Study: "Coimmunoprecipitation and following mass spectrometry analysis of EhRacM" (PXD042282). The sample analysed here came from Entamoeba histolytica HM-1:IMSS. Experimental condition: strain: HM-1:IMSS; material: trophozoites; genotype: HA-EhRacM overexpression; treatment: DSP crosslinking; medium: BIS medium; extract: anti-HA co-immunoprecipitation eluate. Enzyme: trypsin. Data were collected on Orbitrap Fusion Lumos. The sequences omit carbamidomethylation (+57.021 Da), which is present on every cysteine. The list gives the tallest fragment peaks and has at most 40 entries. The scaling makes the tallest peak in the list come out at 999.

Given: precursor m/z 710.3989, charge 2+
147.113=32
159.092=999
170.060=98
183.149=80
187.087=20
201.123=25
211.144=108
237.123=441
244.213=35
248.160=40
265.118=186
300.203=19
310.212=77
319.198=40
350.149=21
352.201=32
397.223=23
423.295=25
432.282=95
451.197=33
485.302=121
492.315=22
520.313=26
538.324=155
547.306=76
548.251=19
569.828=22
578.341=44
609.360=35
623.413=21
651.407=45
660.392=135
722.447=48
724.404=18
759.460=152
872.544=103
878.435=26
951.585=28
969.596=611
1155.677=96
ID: TYWPLVLDIATK
P(correct): 99%
Other possibilities: none close
Modified residues: none; Molecular formula: C69H106N14O18; Calculated monoisotopic mass: 1418.7810 Da; Error: +1.6 ppm; Explained intensity: 90%; Bonds covered: 10 of 11; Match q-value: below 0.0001; Protein match: tyrosine--tRNA ligase (EHI_009240, C4LZ12); Order not shown by the fragments: T1-Y2
Matched peaks: 147.113 -> y1+, 248.160 -> y2+, 319.198 -> y3+, 432.282 -> y4+, 547.306 -> y5+, 660.392 -> y6+, 759.460 -> y7+, 872.544 -> y8+, 969.596 -> y9+, 485.302 -> y9++, 1155.677 -> y10+, 578.341 -> y10++, 265.118 -> b2+, 451.197 -> b3+, 548.251 -> b4+, 951.585 -> y9-H2O+, 569.828 -> y10-NH3++, 237.123 -> a2+, 183.149 -> internal PL-CO, 211.144 -> internal PL, 310.212 -> internal PLV, 350.149 -> internal YW, 397.223 -> internal WPL, 423.295 -> internal PLVL, 538.324 -> internal PLVLD, 651.407 -> internal PLVLDI, 159.092 -> immonium W